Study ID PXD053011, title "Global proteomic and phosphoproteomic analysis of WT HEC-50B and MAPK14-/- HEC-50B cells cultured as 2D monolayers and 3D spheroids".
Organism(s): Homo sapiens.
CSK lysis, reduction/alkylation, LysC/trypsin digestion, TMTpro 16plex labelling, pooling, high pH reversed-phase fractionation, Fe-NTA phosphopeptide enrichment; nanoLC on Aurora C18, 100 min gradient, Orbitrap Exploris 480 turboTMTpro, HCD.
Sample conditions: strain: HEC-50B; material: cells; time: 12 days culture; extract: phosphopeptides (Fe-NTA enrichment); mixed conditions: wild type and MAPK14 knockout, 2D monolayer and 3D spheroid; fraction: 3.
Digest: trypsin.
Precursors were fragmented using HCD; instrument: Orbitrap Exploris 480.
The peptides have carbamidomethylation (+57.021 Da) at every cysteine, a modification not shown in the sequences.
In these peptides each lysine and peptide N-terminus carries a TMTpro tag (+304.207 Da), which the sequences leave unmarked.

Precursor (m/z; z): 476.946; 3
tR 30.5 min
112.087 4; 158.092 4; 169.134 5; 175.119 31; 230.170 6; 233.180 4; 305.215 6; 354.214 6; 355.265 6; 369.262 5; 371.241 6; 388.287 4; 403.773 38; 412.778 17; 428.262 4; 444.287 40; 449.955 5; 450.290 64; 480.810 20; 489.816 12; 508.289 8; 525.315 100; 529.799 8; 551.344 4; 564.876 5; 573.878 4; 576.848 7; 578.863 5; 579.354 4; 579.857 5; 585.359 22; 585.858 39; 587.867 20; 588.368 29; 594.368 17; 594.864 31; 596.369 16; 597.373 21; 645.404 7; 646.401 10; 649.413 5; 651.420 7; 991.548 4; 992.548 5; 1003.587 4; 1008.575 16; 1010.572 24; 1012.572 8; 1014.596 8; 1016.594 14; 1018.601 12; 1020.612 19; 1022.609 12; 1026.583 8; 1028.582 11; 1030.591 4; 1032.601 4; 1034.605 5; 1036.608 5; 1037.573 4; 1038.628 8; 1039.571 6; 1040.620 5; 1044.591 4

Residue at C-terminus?
Residue: arginine (R).

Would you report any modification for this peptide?
Yes. Modification entry: phosphorylation on S2.

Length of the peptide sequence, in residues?
Length: 7 residues.

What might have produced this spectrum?
* KS(+79.97)PGPVR (confidence 99%)

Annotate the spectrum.
imm R-NH3 112.087; y1-NH3 158.092; y1 175.119; cleaved tag 305.215; y3-NH3 354.214; b1++ 369.262; y3 371.241; b2-H3PO4++ 403.773; y4 428.262; precursor-H3PO4+++ 444.287; b4-H3PO4++ 480.810; y5-NH3 508.289; y5 525.315; b4++ 529.799

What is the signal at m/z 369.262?
m/z: 369.262 | Ion: b1++ | Description: the first residue (K), charge 2+